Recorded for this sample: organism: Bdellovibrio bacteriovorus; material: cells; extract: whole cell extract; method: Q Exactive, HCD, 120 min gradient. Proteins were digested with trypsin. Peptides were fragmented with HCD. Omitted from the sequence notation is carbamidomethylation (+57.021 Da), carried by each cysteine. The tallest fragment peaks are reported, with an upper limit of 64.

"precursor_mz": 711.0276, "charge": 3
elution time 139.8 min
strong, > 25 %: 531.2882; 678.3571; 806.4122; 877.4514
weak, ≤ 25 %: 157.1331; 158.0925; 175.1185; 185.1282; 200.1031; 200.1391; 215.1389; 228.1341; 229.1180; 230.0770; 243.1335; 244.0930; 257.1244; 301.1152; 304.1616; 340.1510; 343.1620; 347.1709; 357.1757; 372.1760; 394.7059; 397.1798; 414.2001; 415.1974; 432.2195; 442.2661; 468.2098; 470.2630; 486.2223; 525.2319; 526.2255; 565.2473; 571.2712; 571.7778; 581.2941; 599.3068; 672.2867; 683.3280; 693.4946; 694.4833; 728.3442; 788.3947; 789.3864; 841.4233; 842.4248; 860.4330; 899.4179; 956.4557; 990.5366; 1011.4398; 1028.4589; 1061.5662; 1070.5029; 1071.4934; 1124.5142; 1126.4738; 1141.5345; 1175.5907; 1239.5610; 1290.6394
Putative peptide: IENLEELDNAIAQFVQER
Confidence: firm, 99%
Elemental formula: C92H147N25O33
Calculated mass: 2130.0593 Da
Precursor error: +0.8 ppm
Source protein: DNA 3'-5' helicase (B9G79_02755, A0A1Z3N512)
Location: 513-530
Observed mass: 2130.061 Da
Order not fixed by the main ion series: I1-E2
Annotation: y1 at 175.1185, y2 at 304.1616, y3 at 432.2195, y4 at 531.2882, y5 at 678.3571, y6 at 806.4122, y7 at 877.4514, y8 at 990.5366, y9 at 1061.5662, y11 at 1290.6394, b2 at 243.1335, b3 at 357.1757, b4 at 470.2630, b5 at 599.3068, b6 at 728.3442, b7 at 841.4233, b8 at 956.4557, b9 at 1070.5029, b10 at 1141.5345, y1-17 at 158.0925, y3-17 at 415.1974, y6-18 at 788.3947, y6-17 at 789.3864, y6-18^2 at 394.7059, y7-17 at 860.4330, b3-17 at 340.1510, b5-18 at 581.2941, b10-17 at 1124.5142, a2 at 215.1389, a4 at 442.2661, int(AI-28) at 157.1331, int(AI) at 185.1282, int(AQ) at 200.1031, int(NL-28) at 200.1391, int(NL) at 228.1341, int(LD) at 229.1180, int(DN) at 230.0770, int(EN) at 244.0930, int(DNA) at 301.1152, int(LDN) at 343.1620, int(AQF) at 347.1709, int(LEE) at 372.1760, int(LDNA) at 414.2001, int(ENLE) at 486.2223